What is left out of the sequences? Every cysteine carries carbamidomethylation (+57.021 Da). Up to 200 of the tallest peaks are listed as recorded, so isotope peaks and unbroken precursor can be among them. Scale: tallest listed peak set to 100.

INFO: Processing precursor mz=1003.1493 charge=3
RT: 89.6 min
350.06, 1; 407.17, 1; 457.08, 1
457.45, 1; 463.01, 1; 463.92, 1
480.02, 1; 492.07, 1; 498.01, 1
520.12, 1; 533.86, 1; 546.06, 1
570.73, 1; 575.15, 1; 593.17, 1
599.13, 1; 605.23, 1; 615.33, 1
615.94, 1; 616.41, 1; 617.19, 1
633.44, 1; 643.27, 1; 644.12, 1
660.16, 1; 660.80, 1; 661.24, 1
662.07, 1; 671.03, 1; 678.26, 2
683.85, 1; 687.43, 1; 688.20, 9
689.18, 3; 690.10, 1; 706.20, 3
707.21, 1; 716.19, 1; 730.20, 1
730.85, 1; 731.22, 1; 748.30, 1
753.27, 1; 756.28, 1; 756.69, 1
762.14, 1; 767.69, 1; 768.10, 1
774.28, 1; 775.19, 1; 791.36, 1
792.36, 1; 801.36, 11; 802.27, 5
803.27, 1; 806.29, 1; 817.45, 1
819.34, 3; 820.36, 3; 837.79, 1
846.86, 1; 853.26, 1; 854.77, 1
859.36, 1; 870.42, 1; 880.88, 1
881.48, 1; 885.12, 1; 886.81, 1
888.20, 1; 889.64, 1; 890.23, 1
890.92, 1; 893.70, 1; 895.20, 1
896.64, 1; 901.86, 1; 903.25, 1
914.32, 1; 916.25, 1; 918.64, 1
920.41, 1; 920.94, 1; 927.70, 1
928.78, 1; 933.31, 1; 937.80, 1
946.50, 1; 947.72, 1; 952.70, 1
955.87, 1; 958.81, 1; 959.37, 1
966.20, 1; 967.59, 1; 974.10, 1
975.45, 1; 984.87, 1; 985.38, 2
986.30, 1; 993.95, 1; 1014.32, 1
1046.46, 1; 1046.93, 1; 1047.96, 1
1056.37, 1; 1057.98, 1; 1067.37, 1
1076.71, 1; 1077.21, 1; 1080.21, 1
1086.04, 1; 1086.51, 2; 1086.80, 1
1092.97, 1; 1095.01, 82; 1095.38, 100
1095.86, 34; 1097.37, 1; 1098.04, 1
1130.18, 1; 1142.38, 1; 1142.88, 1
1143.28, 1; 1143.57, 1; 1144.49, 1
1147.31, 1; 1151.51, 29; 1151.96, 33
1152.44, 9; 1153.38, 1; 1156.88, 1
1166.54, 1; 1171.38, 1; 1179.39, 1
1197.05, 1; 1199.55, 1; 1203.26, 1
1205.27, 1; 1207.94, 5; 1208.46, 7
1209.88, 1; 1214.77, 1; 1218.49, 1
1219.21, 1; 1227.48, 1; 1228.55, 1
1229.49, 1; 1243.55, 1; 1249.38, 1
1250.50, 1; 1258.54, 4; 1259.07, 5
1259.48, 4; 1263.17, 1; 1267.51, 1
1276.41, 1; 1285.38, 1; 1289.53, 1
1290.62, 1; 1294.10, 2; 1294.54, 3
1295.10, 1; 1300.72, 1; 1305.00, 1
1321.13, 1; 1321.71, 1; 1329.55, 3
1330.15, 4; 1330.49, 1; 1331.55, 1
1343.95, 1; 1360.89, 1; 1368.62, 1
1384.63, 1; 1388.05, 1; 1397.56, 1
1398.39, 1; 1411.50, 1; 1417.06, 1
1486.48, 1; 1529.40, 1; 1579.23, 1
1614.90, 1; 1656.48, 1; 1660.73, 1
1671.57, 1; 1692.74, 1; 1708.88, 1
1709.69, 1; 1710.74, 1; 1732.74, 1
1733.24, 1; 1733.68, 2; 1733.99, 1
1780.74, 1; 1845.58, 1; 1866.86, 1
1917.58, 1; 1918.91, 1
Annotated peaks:
b6-H2O+ 688.20
b6-H2O+ isotope 689.18
b6+ 706.20
b6+ isotope 707.21
b7-H2O+ 801.36
b7-H2O+ isotope 802.27
b7+ 819.34
y20++ 1095.38
y21++ 1151.96
y22++ 1208.46
y23++ 1259.07
y24++ 1294.54
y25++ 1329.55
Proposed sequence: YWAATIIPPQSAPYEASFSHFADGQPR
Confidence: good
Competing matches: -
Modified residues: none
Formula: C140H195N35O40
Matched intensity: 39%
Bond coverage: 6 of 26
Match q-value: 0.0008
Protein match: Membrane protein insertase YidC (yidC, A0A7Y2R371)
Location: 274-300

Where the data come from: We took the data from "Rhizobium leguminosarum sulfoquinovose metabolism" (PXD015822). Sampled organism(s): Rhizobium cf. leguminosarum. The sample: material: whole cell lysate; treatment: sulfoquinovose. The sample was digested using trypsin. Fragmentation by CID; spectra measured on LTQ Orbitrap Elite. Fragment m/z values are accurate only to about 0.5.